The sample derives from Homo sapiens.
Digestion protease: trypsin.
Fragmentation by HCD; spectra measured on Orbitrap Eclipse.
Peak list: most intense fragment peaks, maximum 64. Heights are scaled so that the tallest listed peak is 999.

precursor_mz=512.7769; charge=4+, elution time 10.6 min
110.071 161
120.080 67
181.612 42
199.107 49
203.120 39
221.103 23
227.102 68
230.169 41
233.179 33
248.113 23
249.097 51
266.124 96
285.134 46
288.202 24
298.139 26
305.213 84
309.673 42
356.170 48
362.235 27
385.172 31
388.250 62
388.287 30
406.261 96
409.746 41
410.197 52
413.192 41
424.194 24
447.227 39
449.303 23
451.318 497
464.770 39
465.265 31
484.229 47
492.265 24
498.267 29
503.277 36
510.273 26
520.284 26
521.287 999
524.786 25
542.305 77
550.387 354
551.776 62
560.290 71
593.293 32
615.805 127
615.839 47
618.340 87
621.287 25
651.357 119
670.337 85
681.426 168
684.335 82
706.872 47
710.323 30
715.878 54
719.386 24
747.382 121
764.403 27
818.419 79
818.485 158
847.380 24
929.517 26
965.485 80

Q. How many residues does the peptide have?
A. Peptide length = 12 residues.

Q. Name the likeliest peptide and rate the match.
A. (tmtpro)-TDPEAFHQHMVK(tmtpro)
Estimated probability: 0.99

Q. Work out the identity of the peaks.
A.
imm. H 110.07
imm. F 120.08
internal PE-CO 199.11
internal PE 227.10
internal HQ 266.12
internal FH 285.13
internal PEA 298.14
cleaved tag 305.21
internal AFH 356.17
b_1 406.26
y_4++ 409.75
internal FHQ 413.19
y_1 451.32
y_5-NH3++ 465.27
internal AFHQ 484.23
b_2-H2O 503.28
b_2 521.29
y_6++ 542.31
y_2 550.39
b_7++ 551.78
b_8++ 615.81
y_7++ 615.84
b_3 618.34
y_8++ 651.36
y_3 681.43
b_9++ 684.34
y_9-H2O++ 706.87
internal PEAFHQ 710.32
y_9++ 715.88
a_4 719.39
b_4 747.38
y_10++ 764.40
b_5 818.42
y_4 818.49
y_5-NH3 929.52
b_6 965.49

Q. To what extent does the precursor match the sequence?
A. The deviation from the calculated m/z of 512.7774 is -1.0 ppm.